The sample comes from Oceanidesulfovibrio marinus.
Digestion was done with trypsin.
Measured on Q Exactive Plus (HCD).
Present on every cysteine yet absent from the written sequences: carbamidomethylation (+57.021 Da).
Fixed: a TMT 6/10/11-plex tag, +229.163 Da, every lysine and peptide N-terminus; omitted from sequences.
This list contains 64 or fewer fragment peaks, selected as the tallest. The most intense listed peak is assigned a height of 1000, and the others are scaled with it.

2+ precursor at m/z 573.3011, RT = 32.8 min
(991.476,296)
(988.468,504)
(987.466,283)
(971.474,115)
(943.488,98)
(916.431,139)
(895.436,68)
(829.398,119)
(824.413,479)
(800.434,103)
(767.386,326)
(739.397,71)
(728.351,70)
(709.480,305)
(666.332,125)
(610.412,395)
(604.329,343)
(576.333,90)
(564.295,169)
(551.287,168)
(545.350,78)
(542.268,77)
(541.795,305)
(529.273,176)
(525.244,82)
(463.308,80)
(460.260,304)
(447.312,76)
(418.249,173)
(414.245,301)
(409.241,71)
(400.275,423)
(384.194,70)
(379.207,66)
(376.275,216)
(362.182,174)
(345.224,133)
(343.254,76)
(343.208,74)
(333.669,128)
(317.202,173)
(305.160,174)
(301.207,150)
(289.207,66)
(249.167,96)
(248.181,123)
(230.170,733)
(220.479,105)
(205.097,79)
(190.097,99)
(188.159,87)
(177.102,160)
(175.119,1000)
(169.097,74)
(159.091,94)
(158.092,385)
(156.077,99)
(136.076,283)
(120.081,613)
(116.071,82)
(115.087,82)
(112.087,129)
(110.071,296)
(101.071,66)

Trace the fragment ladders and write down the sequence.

Precursor at m/z 573.3011 and 2+, hence neutral mass 1144.588 Da.

y ladder (C-terminus first), start = water + proton (19.018):
y1 175.119: +156.101 = R
y3 379.207: +204.088 = a gap, perhaps F + G
y4 542.268: +163.061 = Y
y5 728.351: +186.083 = W
y6 829.398: +101.047 = T
Step from the final y ion to the whole peptide (MH+): 316.20 = S with the terminal +229.16

b ladder from the N-terminus, baseline proton = 1.007:
b1 317.202: +316.195 = S with the terminal +229.16
b2 418.249: +101.047 = T
b3 604.329: +186.080 = W
b4 767.386: +163.057 = Y
b5 824.413: +57.027 = G
b6 971.474: +147.061 = F
From: last b ion; to: whole peptide (MH+ - H2O); difference: 156.11 = R

The assignment is STWYGFR, and calculation gives its mass as 1144.587 Da.

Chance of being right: 99%
Peak labels: {"Imm-R-NH3": 112.087, "Imm-F": 120.081, "Imm-Y": 136.076, "y1-NH3": 158.092, "Imm-W": 159.091, "y1": 175.119, "internal GF-CO": 177.102, "internal GF": 205.097, "tag ion": 230.170, "a1": 289.207, "y2-NH3": 305.160, "b1": 317.202, "y3-NH3": 362.182, "y3": 379.207, "b2": 418.249, "y4-NH3": 525.244, "y4": 542.268, "prec-H2O++": 564.295, "a3": 576.333, "b3": 604.329, "y5": 728.351, "a4": 739.397, "b4": 767.386, "b5": 824.413, "y6": 829.398, "a6": 943.488, "b6": 971.474}